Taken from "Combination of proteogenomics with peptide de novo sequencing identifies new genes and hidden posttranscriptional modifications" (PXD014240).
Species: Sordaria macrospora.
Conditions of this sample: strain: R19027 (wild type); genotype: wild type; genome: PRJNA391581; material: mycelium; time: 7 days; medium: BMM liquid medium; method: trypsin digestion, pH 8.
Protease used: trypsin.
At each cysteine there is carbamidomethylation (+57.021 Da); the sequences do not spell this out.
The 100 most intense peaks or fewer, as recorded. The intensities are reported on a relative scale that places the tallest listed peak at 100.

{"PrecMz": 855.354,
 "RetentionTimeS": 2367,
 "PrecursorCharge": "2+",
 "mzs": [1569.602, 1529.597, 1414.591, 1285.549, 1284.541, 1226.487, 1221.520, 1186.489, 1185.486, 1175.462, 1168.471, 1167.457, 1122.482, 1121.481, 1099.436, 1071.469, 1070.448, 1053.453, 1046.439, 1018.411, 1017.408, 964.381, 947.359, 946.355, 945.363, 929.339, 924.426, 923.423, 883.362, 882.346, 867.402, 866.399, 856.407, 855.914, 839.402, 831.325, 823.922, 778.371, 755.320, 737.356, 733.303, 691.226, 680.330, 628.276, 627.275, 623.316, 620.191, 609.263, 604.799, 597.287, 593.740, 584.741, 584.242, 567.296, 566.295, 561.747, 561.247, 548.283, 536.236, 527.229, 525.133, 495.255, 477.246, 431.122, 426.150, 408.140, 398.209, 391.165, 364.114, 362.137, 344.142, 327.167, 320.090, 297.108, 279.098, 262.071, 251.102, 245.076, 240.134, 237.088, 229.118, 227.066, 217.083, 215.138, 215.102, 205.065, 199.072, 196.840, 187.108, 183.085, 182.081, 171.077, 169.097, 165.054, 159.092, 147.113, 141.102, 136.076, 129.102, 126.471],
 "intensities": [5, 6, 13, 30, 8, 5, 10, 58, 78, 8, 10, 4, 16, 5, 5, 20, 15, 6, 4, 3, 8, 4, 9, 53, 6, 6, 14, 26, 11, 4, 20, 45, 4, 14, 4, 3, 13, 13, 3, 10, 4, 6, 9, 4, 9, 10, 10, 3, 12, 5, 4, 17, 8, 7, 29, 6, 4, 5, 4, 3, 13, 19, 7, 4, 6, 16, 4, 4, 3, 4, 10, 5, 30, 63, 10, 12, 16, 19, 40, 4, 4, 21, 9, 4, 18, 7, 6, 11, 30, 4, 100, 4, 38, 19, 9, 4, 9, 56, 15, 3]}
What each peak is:
y1 +Y: 182.081
y2 +D: 297.108
y3 +E: 426.150
b2 +AP: 169.097
b3 +A: 240.134
b6 +PGT: 495.255
b7 +A: 566.295
b8 +G: 623.316
b9 +G: 680.330
b10 +G: 737.356
b11 +E: 866.399
b12 +G: 923.423
b13 +M[Oxidation]: 1070.448
b14 +D: 1185.486
b15 +V: 1284.541
y2-H2O: 279.098
y3-H2O: 408.140
b6-H2O: 477.246
b7-H2O: 548.283
b14-CH4SO: 1121.481
a2: 141.102
int(DV-CO): 187.108
int(GM[Oxidation]): 205.065
int(DV): 215.102
int(ED-CO): 217.083
int(ED-H2O): 227.066
int(VE): 229.118
int(ED): 245.076
int(GM[Oxidation]D): 320.090
int(APGT): 327.167
int(DVE): 344.142
int(M[Oxidation]DV): 362.137
imm Y: 136.076
y1 iso1: 183.085
b7 iso1: 567.296
b11 iso1: 867.402
b12 iso1: 924.426
b14 iso1: 1186.489
Top candidate: APAPGTAGGGEGM[Oxidation]DVEDY
Confidence: very strong, 99%
Runners-up: n/a
Modified residues: oxidation on M13
Molecular formula: C70H104N18O30S
Theoretical neutral mass: 1708.6886 Da
Bonds covered: 14 of 17
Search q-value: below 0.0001
Protein's organism: Sordaria macrospora
Neutral mass: 1708.693 Da
Residues whose order the peaks leave open: A1-P2, P4-T6